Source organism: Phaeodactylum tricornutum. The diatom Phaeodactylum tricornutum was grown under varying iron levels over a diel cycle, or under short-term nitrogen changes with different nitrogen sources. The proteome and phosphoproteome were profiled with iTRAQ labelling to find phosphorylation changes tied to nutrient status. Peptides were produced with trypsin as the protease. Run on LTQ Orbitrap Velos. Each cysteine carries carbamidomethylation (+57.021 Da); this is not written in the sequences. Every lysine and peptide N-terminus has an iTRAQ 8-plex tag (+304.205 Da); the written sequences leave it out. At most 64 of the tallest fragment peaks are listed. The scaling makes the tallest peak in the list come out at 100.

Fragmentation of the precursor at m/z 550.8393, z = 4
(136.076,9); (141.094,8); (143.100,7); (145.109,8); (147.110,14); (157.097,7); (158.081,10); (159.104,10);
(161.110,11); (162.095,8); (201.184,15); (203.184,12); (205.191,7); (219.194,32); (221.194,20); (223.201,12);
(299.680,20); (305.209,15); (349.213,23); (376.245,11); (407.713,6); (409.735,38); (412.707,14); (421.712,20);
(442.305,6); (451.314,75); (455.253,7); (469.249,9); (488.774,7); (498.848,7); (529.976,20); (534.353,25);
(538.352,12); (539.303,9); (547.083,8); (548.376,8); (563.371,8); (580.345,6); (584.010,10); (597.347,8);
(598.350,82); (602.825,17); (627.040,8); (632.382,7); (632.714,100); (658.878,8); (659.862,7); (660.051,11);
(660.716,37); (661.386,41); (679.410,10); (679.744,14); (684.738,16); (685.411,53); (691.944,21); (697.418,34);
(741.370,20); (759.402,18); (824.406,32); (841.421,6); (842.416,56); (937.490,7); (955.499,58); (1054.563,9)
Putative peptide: ERLDASVELKK (almost certain, 98%)
Mods: only the fixed ones
Molecular formula: C76[13C]21H170N25[15N]3O28
Precursor error: -3.4 ppm
Share of listed intensity explained: 21%
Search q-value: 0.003
Protein's organism: Phaeodactylum tricornutum
Observed mass: 2199.328 Da
Order not fixed by the main ion series: E1-D4, A5-S6
Peak annotations:
305.209: cleaved tag
409.735: b4^2
442.305: y2^2
451.314: y1
488.774: b6^2
498.848: y3^2
563.371: y4^2
584.010: b10^3
602.825: b8^2
685.411: b3-H2O
691.944: y7^2